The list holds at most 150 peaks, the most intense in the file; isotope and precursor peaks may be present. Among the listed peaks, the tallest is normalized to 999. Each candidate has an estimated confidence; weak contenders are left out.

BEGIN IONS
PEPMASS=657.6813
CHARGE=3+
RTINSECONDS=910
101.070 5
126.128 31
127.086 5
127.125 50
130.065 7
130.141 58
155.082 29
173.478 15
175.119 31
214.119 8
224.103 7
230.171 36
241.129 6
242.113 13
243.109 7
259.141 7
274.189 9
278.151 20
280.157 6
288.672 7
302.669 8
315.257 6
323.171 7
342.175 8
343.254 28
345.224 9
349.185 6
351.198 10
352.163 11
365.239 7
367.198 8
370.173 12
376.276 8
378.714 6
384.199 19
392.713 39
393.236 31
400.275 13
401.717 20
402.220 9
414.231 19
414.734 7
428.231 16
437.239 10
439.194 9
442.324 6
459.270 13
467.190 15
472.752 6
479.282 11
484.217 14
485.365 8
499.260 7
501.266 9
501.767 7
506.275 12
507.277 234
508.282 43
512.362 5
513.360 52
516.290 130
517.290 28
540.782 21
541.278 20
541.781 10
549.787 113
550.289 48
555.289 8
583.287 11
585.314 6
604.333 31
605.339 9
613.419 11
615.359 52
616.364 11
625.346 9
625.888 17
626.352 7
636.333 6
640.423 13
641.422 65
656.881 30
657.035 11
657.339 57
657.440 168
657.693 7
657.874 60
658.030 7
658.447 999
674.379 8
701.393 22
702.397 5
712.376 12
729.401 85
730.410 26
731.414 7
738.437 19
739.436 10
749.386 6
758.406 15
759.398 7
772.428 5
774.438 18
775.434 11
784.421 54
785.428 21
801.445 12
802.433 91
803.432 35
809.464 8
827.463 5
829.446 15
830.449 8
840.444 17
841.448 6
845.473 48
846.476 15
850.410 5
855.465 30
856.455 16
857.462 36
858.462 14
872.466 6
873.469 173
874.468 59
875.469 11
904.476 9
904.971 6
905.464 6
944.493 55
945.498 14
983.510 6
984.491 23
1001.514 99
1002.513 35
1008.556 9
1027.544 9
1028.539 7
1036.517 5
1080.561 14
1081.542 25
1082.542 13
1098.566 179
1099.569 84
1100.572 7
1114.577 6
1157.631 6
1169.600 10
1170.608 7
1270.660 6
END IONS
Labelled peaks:
y1 +R 175.119
y2 +V 274.189
y3 +A 345.224
y4 +N 459.270
y5 +G 516.290
y6 +V 615.359
y7 +N 729.401
y8 +Q 857.462
y9 +S 944.493
y9++ 472.752
y10 +G 1001.514
y10++ 501.266
y11 +P 1098.566
y11++ 549.787
y12 +A 1169.600
y12++ 585.314
y13 +T 1270.660
b1 +[TMT6plex]-Y 393.236
b2 +N 507.277
b3 +P 604.333
b4 +P 701.393
b5 +T 802.433
b6 +A 873.469
b8 +PG 1027.544
b9 +S 1114.577
y5-NH3 499.260
y7-NH3 712.376
y8-NH3 840.444
y10-H2O 983.510
y10-NH3 984.491
y11-H2O 1080.561
y11-NH3 1081.542
y11-H2O++ 540.782
b5-H2O 784.421
b6-H2O 855.465
b6-NH3 856.455
a1 365.239
a2 479.282
a5 774.438
a6 845.473
internal PG-CO 127.086
internal PG 155.082
internal NV 214.119
internal PGS-H2O 224.103
internal PGS 242.113
internal QN 243.109
internal QNV 342.175
internal PPTA 367.198
internal PGSQ 370.173
internal PGSQN 484.217
internal PGSQNV 583.287
imm Q 101.070
tag ion 230.171
tag reporter 126.128
tag reporter 127.125
tag reporter 130.141
y10++ 13C 501.767
b2 13C 508.282
y5 13C 517.290
y11++ 13C 550.289
b3 13C 605.339
y6 13C 616.364
b4 13C 702.397
y7 13C 730.410
y7 13C2 731.414
b5-H2O 13C 785.428
b5 13C 803.432
y8-NH3 13C 841.448
a6 13C 846.476
y8 13C 858.462
b6 13C 874.468
b6 13C2 875.469
y9 13C 945.498
y10 13C 1002.513
b8 13C 1028.539
y11-NH3 13C 1082.542
y11 13C 1099.569
y11 13C2 1100.572
y12 13C 1170.608
Proposed peptide: [TMT6plex]-YNPPTAPGSQNVGNAVR [0.99]
Modifications: a TMT 6/10/11-plex tag on the N-terminus; Error: +2.4 ppm; Backbone bonds with an ion: 16 of 16; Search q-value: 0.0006; Peptide ends: one end was not made by the enzyme

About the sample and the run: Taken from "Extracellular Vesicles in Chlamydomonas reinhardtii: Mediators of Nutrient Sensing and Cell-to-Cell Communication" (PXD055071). Source species: Chlamydomonas reinhardtii. The digestion used trypsin. The instrument in this experiment was Orbitrap Fusion; ions were fragmented by HCD.